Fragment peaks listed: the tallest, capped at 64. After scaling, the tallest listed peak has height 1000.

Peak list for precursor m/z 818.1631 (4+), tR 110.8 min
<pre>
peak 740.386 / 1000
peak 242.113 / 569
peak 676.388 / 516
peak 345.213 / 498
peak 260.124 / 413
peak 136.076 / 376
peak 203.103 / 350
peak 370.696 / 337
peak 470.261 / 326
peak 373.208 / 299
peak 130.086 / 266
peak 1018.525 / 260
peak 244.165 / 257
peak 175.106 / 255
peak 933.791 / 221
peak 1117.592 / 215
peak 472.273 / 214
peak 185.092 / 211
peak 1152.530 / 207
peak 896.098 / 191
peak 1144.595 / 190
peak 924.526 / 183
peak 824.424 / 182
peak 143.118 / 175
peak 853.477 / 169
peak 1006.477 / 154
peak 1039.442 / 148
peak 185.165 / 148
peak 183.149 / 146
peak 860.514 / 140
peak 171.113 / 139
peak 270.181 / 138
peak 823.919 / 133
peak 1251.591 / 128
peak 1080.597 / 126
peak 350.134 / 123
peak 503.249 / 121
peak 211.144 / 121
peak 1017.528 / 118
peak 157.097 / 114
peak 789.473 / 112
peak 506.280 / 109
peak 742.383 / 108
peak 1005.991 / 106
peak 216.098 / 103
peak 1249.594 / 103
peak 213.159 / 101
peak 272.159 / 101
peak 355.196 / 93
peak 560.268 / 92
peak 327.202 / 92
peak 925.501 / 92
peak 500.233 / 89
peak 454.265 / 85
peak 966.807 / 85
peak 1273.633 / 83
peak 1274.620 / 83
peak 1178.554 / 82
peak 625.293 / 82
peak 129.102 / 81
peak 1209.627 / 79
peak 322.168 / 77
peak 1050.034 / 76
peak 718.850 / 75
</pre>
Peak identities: 506.280 = y4, 322.168 = y5^2, 740.386 = y6, 370.696 = y6^2, 853.477 = y7, 1144.595 = y10, 1273.633 = y11, 718.850 = y12^2, 823.919 = y14^2, 203.103 = b2, 260.124 = b3, 373.208 = b4, 472.273 = b5, 676.388 = y6-CH4SO, 789.473 = y7-CH4SO, 860.514 = y8-CH4SO, 1080.597 = y10-CH4SO, 1018.525 = y17-H2O^2, 185.092 = b2-H2O, 242.113 = b3-H2O, 355.196 = b4-H2O, 454.265 = b5-H2O, 175.106 = a2, 345.213 = a4, 129.102 = internal GV-CO, 143.118 = internal GI-CO, 157.097 = internal GV, 171.113 = internal GI, 183.149 = internal PI-CO, 185.165 = internal IV-CO, 211.144 = internal PI, 213.159 = internal IV, 270.181 = internal GIV, 272.159 = internal TGI, 350.134 = internal YEG, 503.249 = internal PIYE, 560.268 = internal PIYEG, 136.076 = imm. Y, 824.424 = y14^2 isotope
Interpretation: TTGIVLDSGDGVTH[Carbamidomethyl]NVPIYEGYALPHAIM[Oxidation]R
Reliability: 20%
Alternatives: TTGIVLD[Carbamidomethyl]SGDGVTHNVPIYEGYALPHAIM[Oxidation]R (prob. 10%); TTGIVLDSGD[Carbamidomethyl]GVTHNVPIYEGYALPHAIM[Oxidation]R (prob. 10%)
Positional isomers that this scan does not fully resolve.
Precursor neutral mass: 3268.623 Da

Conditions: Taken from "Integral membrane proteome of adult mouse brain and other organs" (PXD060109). Sampled organism(s): Mus musculus. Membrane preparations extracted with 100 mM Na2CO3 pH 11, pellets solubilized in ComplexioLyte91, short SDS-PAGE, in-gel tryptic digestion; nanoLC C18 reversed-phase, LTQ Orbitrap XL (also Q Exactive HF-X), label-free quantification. Recorded for this sample: genotype: wild type; material: bladder; extract: integral membrane fraction (carbonate-extracted); time: adult. The proteins underwent trypsin digestion.